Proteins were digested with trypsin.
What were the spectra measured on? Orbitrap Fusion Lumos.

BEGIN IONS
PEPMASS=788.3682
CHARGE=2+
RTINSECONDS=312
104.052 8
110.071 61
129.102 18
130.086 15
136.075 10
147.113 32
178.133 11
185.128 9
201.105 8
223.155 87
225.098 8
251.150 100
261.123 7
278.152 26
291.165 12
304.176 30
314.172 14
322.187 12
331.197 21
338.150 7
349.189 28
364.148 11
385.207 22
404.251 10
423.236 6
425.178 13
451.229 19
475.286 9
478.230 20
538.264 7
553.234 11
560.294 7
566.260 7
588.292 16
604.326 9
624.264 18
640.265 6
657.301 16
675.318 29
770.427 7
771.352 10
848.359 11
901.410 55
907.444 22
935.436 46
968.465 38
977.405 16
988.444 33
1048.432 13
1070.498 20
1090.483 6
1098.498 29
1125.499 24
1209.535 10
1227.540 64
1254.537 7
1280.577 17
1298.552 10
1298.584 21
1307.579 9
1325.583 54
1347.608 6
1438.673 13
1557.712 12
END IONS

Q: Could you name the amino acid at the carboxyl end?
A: K = lysine.

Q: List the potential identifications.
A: HLAEHSPYYEAMK [99%]

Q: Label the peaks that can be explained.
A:
147.113 → y1
278.152 → y2
349.189 → y3
478.230 → y4
901.410 → y7
988.444 → y8
1125.499 → y9
1254.537 → y10
1325.583 → y11
1438.673 → y12
251.150 → b2
322.187 → b3
451.229 → b4
588.292 → b5
675.318 → b6
935.436 → b8
1098.498 → b9
1227.540 → b10
1298.584 → b11
129.102 → y1-H2O
130.086 → y1-NH3
261.123 → y2-NH3
624.264 → y5-NH3
1307.579 → y11-H2O
304.176 → b3-H2O
657.301 → b6-H2O
1209.535 → b10-H2O
1280.577 → b11-H2O
223.155 → a2
423.236 → a4
560.294 → a5
907.444 → a8
1070.498 → a9
185.128 → int. LA
225.098 → int. HS
314.172 → int. LAE
364.148 → int. YEA
425.178 → int. AEHS
104.052 → imm M
110.071 → imm H
136.075 → imm Y

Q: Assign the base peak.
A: m/z 251.150 is identified as b2, representing the first 2 residues (HL), charge 1+.

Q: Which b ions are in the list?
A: b2, b3, b4, b5, b6, b8, b9, b10 and b11.